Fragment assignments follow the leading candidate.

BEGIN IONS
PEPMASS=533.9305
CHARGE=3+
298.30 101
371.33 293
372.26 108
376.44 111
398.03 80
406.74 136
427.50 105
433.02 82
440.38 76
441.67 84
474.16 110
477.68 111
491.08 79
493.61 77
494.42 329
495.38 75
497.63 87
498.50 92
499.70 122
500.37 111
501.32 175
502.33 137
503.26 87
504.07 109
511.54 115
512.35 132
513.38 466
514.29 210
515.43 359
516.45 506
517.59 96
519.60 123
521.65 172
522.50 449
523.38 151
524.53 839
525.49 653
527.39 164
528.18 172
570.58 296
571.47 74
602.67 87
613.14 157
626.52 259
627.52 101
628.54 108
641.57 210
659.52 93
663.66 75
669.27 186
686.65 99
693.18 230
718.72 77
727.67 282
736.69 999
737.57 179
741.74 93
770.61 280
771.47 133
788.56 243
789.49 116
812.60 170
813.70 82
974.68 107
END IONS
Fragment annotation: 376.44 -> y4; 513.38 -> y5; 626.52 -> y6; 812.60 -> y7; 628.54 -> y12++; 693.18 -> y13++; 736.69 -> y14++; 659.52 -> b7; 788.56 -> b8; 974.68 -> b9; 613.14 -> b11++; 663.66 -> b12++; 398.03 -> y7-H2O++; 491.08 -> y9-H2O++; 718.72 -> b14-H2O++; 727.67 -> b14++ or y14-H2O++; 528.18 -> parent-H2O+++; 514.29 -> y5 isotope; 627.52 -> y6 isotope; 789.49 -> b8 isotope; 813.70 -> y7 isotope
Peptide call: KSEDAAGEWIHTAGK (firm)
Modified residues: none
Chemical formula: C69H106N20O24
Calculated mass: 1598.7689 Da
Error: +0.5 ppm
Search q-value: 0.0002
Residues the ladder does not order: D4-G7, A13-K15

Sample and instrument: The material is from Selaginella moellendorffii. The sample: run type: fraction series; material: green tissue; extract: native protein extract, size exclusion chromatography; fraction: SEC fraction 23. Proteins were cut into peptides with trypsin. Data acquired on Orbitrap Fusion Lumos. Fragment m/z values are accurate only to about 0.5.